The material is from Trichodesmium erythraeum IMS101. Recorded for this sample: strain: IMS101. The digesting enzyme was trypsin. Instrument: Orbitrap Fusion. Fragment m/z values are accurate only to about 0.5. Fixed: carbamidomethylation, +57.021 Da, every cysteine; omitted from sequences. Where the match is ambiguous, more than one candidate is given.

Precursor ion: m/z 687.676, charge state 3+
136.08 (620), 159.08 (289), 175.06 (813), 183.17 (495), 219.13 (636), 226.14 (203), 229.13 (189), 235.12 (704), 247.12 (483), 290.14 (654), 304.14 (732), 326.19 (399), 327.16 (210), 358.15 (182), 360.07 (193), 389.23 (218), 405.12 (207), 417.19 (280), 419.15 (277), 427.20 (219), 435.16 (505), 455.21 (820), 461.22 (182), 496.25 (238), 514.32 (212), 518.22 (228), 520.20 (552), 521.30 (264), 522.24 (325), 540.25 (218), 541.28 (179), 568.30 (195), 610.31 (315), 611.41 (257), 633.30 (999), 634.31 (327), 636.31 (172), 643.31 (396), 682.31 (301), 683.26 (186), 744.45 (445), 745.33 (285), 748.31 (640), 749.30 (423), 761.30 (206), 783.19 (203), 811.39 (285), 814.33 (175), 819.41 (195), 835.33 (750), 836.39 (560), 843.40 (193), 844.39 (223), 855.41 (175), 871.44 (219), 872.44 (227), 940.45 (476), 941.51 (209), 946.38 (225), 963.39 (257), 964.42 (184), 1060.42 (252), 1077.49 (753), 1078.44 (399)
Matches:
1. FVGLPIDEINQSDLTEDR - confident
Modifications: none | Molecular formula: C89H141N23O33 | Explained intensity: 46% | Cleavages seen: 14 of 17 | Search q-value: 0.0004 | Protein match: Flavodoxin (Tery_2559, Q111R5) | Residues: 142-159 | Measured neutral mass: 2060.006 Da | Order not shown by the fragments: F1-V2, I6-E8
Assignments: 175.06 = y1, 219.13 = a2, 229.13 = b2-18, 247.12 = b2, 290.14 = y2, 304.14 = b3, 389.23 = a4, 417.19 = b4, 419.15 = y3, 496.25 = b5-18, 514.32 = b5, 520.20 = y4, 633.30 = y5, 634.31 = y5 M+1, 748.31 = y6, 835.33 = y7, 843.40 = a8, 871.44 = b8, 946.38 = y8-17, 963.39 = y8, 964.42 = y8 M+1, 1060.42 = y9-17, 1077.49 = y9, 1078.44 = y9 M+1